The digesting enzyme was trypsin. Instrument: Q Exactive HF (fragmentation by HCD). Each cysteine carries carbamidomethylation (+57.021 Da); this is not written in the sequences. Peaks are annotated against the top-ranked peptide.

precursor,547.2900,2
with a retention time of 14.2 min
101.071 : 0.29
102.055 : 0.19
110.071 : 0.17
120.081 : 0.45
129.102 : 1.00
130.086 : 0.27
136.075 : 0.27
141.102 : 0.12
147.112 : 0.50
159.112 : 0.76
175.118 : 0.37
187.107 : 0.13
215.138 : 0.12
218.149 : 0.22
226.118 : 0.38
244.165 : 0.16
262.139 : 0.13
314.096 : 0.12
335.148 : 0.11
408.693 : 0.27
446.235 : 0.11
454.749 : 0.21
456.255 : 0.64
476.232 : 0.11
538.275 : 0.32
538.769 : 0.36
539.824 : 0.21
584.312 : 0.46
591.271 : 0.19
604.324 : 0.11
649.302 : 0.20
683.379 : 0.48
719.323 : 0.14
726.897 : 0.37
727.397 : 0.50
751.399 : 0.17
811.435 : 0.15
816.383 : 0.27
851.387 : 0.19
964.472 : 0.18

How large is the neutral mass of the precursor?
It is 1092.565 Da, since (m/z − 1.00728) × 2 gives that value.

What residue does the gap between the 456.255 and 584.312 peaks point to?
The spacing comes out at 128.057. That corresponds to glutamine (Q), residue mass 128.059.

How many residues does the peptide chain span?
11 residues long.

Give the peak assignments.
{"175.118": "y1+", "456.255": "y4+", "584.312": "y5+", "683.379": "y6+", "811.435": "y7+", "454.749": "y8++", "446.235": "y8-NH3++", "101.071": "a2+", "226.118": "internal AGP"}

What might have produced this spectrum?
GAGPQVQPSPR (prob. 0.99)

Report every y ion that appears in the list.
y1, y4, y5, y6, y7 and y8.